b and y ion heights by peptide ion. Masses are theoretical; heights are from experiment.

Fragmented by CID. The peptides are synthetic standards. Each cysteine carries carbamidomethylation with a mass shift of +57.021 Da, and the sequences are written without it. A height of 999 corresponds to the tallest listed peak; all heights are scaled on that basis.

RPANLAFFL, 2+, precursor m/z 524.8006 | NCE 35
(254.161 6) (b(2)); (276.666 1) (b(5)^2)
(279.170 318) (y(2)); (312.185 4) (b(6)^2)
(325.198 4) (b(3)); (385.719 112) (b(7)^2)
(426.239 71) (y(3)); (439.241 15) (b(4))
(459.253 999) (b(8)^2); (497.276 17) (y(4))
(552.325 31) (b(5)); (610.360 7) (y(5))
(623.362 141) (b(6)); (724.403 2) (y(6))
(770.431 580) (b(7)); (795.440 3) (y(7))
(917.499 156) (b(8))

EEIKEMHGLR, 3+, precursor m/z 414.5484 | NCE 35
(173.116 6) (y(3)^2); (175.119 30) (y(1))
(241.645 192) (y(4)^2); (259.092 62) (b(2))
(288.203 21) (y(2)); (307.166 999) (y(5)^2)
(315.161 15) (b(5)^2); (345.224 310) (y(3))
(371.687 190) (y(6)^2); (435.734 219) (y(7)^2)
(449.210 52) (b(7)^2); (477.721 14) (b(8)^2)
(482.283 125) (y(4)); (492.276 573) (y(8)^2)
(500.271 30) (b(4)); (534.263 33) (b(9)^2)
(613.324 12) (y(5)); (629.314 118) (b(5))
(742.366 64) (y(6)); (760.355 7) (b(6))

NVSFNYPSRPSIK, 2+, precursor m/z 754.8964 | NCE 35
(214.119 11) (b(2)); (260.197 8) (y(2))
(301.151 25) (b(3)); (344.211 2) (y(6)^2)
(347.229 10) (y(3)); (392.737 7) (y(7)^2)
(444.282 144) (y(4)); (448.219 4) (b(4))
(474.269 16) (y(8)^2); (531.291 27) (y(9)^2)
(533.259 3) (b(9)^2); (562.262 40) (b(5))
(581.786 2) (b(10)^2); (600.383 44) (y(5))
(604.825 131) (y(10)^2); (625.302 23) (b(11)^2)
(648.341 784) (y(11)^2); (681.844 35) (b(12)^2)
(687.415 47) (y(6)); (697.875 92) (y(12)^2)
(725.325 164) (b(6)); (784.468 999) (y(7))
(822.378 7) (b(7)); (909.410 15) (b(8))
(947.531 274) (y(8)); (1061.574 262) (y(9))
(1065.511 245) (b(9)); (1162.564 23) (b(10))
(1208.642 114) (y(10)); (1249.596 32) (b(11))
(1295.674 258) (y(11)); (1362.680 115) (b(12))

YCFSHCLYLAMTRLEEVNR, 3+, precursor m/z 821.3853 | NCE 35
(259.140 5) (y(4)^2); (289.162 5) (y(2))
(323.661 2) (y(5)^2); (324.101 77) (b(2))
(348.134 10) (b(5)^2); (380.203 42) (y(6)^2)
(388.230 64) (y(3)); (428.149 9) (b(6)^2)
(458.254 13) (y(7)^2); (471.170 34) (b(3))
(484.691 13) (b(7)^2); (517.273 69) (y(4))
(558.202 32) (b(4)); (566.223 16) (b(8)^2)
(574.298 61) (y(9)^2); (609.817 75) (y(10)^2)
(646.315 44) (y(5)); (658.284 26) (b(10)^2)
(666.359 76) (y(11)^2); (695.261 56) (b(5))
(747.890 105) (y(12)^2); (759.400 59) (y(6))
(774.328 23) (b(12)^2); (804.432 271) (y(13)^2)
(852.378 24) (b(13)^2); (855.291 36) (b(6))
(884.448 529) (y(14)^2); (908.920 21) (b(14)^2)
(915.501 11) (y(7)); (952.977 454) (y(15)^2)
(968.375 27) (b(7)); (973.442 92) (b(15)^2)
(996.493 623) (y(16)^2); (1016.548 17) (y(8))
(1037.963 134) (b(16)^2); (1070.027 999) (y(17)^2)
(1087.497 37) (b(17)^2); (1131.439 33) (b(8))
(1144.518 99) (b(18)^2); (1147.589 8) (y(9))
(1150.043 29) (y(18)^2); (1218.626 5) (y(10))
(1244.523 21) (b(9)); (1315.560 16) (b(10))
(1331.710 2) (y(11)); (1446.600 5) (b(11))
(1494.773 3) (y(12))

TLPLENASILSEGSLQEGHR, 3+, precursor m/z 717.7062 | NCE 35
(215.139 19) (b(2)); (249.625 1) (y(4)^2)
(312.178 2) (y(2)); (312.192 2) (b(3))
(313.654 1) (y(5)^2); (369.199 2) (y(3))
(370.196 1) (y(6)^2); (425.276 4) (b(4))
(442.223 3) (y(8)^2); (498.242 3) (y(4))
(506.744 2) (y(9)^2); (550.260 3) (y(10)^2)
(554.318 7) (b(5)); (606.802 5) (y(11)^2)
(626.300 5) (y(5)); (663.344 14) (y(12)^2)
(706.860 20) (y(13)^2); (739.385 7) (y(6))
(739.398 7) (b(7)); (742.379 11) (y(14)^2)
(799.400 44) (y(15)^2); (826.417 2) (y(7))
(826.430 2) (b(8)); (863.921 80) (y(16)^2)
(883.438 7) (y(8)); (920.463 34) (y(17)^2)
(939.515 2) (b(9)); (968.990 999) (y(18)^2)
(989.000 1) (b(19)^2); (1012.481 1) (y(9))
(1025.532 1) (y(19)^2); (1052.599 1) (b(10))
(1099.513 2) (y(10)); (1139.631 1) (b(11))
(1212.597 1) (y(11)); (1268.673 1) (b(12))
(1325.681 1) (y(12)); (1325.695 1) (b(13))

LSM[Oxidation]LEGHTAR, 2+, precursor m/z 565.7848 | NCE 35
(175.119 57) (y(1)); (201.123 24) (b(2))
(246.156 91) (y(2)); (271.146 5) (y(5)^2)
(335.667 11) (y(6)^2); (347.204 225) (y(3))
(348.159 201) (b(3)); (392.209 48) (y(7)^2)
(443.210 26) (b(8)^2); (461.243 80) (b(4))
(465.727 963) (y(8)^2); (478.729 14) (b(9)^2)
(484.263 220) (y(4)); (509.243 836) (y(9)^2)
(541.284 999) (y(5)); (590.285 85) (b(5))
(647.307 26) (b(6)); (670.327 753) (y(6))
(783.411 569) (y(7)); (784.366 357) (b(7))
(885.413 76) (b(8)); (930.446 105) (y(8))
(956.451 80) (b(9)); (1017.478 32) (y(9))